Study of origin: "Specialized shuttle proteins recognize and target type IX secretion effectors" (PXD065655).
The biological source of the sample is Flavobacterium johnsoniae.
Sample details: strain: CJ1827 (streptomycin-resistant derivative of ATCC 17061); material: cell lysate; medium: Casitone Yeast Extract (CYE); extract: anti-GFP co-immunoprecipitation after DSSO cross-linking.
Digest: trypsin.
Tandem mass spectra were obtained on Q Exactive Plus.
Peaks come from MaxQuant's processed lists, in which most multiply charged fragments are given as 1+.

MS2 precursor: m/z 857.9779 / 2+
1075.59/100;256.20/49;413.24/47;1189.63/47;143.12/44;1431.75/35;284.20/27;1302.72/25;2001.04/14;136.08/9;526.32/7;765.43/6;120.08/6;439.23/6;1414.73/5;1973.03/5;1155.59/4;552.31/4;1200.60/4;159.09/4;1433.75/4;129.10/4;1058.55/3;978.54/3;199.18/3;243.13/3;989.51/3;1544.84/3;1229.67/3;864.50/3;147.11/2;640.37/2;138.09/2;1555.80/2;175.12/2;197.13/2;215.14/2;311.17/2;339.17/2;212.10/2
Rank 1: (cam)-ILELNPNVNVIYTR
Match probability: 0.85
Other possibilities: -
Mods: carbamidomethylation on the N-terminus | Error: -0.1 ppm | Share of listed intensity explained: 87% | Backbone bonds with an ion: 11 of 13 | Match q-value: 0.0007 | Species: Flavobacterium johnsoniae | Observed mass: 1713.941 Da
Peaks accounted for: 136.08 [imm Y]; 143.12 [a1]; 175.12 [y1]; 212.10 [int. NP]; 215.14 [int. LE-CO]; 243.13 [int. LE]; 256.20 [a2]; 284.20 [b2]; 311.17 [int. PNV]; 413.24 [b3]; 439.23 [y3]; 526.32 [b4]; 552.31 [y4]; 640.37 [b5]; 765.43 [y6]; 864.50 [y7]; 978.54 [y8]; 1075.59 [y9]; 1189.63 [y10]; 1302.72 [y11]; 1414.73 [y12-NH3]; 1431.75 [y12]; 1544.84 [y13]